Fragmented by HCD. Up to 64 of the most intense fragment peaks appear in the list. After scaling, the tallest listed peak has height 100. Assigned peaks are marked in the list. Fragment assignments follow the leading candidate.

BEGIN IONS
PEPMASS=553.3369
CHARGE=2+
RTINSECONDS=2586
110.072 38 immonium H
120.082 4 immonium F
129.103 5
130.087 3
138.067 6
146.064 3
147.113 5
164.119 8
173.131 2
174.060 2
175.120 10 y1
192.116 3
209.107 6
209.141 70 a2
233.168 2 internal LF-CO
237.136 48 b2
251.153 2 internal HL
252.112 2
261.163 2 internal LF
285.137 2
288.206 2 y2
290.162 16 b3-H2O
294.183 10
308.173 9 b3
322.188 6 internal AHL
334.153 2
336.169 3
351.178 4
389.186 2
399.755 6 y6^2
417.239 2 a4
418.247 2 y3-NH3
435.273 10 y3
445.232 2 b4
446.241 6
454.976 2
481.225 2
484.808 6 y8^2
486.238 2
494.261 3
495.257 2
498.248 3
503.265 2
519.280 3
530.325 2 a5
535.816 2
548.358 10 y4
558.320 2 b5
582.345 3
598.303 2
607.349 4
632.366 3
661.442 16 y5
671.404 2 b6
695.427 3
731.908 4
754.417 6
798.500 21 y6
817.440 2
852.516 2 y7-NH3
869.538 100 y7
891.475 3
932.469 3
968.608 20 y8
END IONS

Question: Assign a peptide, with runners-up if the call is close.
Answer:
1) HVAHLLFLR	very high

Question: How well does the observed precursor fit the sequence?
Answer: The error is +3.3 ppm, given a calculated m/z of 553.3351.

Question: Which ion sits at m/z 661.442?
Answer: The peak at m/z 661.442 is assigned to y5, which represents the last 5 residues (LLFLR), charge 1+.